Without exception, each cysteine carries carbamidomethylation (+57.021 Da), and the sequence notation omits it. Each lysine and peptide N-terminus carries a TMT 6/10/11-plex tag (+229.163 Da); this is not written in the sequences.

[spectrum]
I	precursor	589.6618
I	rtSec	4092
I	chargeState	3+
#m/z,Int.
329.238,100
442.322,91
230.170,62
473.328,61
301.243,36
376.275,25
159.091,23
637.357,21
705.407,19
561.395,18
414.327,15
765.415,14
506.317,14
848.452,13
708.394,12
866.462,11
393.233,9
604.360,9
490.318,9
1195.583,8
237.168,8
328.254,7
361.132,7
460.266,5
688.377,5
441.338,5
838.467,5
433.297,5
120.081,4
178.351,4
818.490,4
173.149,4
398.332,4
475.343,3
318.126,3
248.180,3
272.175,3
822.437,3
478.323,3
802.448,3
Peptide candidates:
#1 YIMAGTVDDVPK (confidence 99%)
Modified residues: only the fixed ones | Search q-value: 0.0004 | From protein: Malectin (MLEC, Q14165)
Annotation: y1 = 376.275 | y2 = 473.328 | y2^2+ = 237.168 | y5 = 802.448 | b1 = 393.233 | b2 = 506.317 | b3 = 637.357 | b4 = 708.394 | b5 = 765.415 | b6 = 866.462 | b9 = 1195.583 | b6-18 = 848.452 | a2 = 478.323 | a6 = 838.467 | whole tag = 230.170

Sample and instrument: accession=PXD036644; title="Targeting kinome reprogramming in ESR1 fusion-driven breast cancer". The study covers Homo sapiens and Mus musculus. Sample details: material: patient-derived xenograft tumor; clinical group: ER-positive breast cancer; fraction: 04. Cleavage enzyme: trypsin. The fragmentation method was HCD, and the measurements were made on LTQ Orbitrap.